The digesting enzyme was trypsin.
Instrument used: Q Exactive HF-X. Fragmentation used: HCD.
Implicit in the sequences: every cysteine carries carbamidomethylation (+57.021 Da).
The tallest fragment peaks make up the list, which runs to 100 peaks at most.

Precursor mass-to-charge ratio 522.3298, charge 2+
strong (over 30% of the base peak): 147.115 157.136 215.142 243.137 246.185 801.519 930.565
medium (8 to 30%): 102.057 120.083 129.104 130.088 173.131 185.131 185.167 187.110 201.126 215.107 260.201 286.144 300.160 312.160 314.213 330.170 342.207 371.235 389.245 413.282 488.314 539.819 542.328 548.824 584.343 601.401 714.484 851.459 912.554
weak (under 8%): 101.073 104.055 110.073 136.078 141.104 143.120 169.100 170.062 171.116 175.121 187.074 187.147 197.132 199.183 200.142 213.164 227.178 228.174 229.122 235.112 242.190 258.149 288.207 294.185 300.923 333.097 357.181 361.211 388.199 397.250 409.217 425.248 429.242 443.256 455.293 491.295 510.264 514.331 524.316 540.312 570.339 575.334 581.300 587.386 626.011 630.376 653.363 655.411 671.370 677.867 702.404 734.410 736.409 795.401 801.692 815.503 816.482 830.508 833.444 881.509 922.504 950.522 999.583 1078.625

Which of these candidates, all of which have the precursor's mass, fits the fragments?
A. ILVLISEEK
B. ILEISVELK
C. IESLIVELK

Answer: C
In terms of matched b and y ions, the counts are 3 for A, 8 for B and 12 for C.

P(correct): 0.99
Assigned peaks:
y(1) 147.115
y(2) 260.201
y(3) 389.245
y(4) 488.314
y(5) 601.401
y(6) 714.484
y(7) 801.519
y(8) 930.565
b(2) 243.137
b(3) 330.170
b(4) 443.256
b(6) 655.411
y(1)-H2O 129.104
y(1)-NH3 130.088
y(2)-H2O 242.190
y(3)-H2O 371.235
y(8)-H2O 912.554
b(3)-H2O 312.160
b(4)-H2O 425.248
a(2) 215.142
int SL-CO 173.131
int IV-CO 185.167
int LI-CO 199.183
int SL 201.126
int IV 213.164
int LI 227.178
int VE 229.122
int SLI 314.213
int IVE 342.207
int SLIV 413.282
int LIVE 455.293
Imm-E 102.057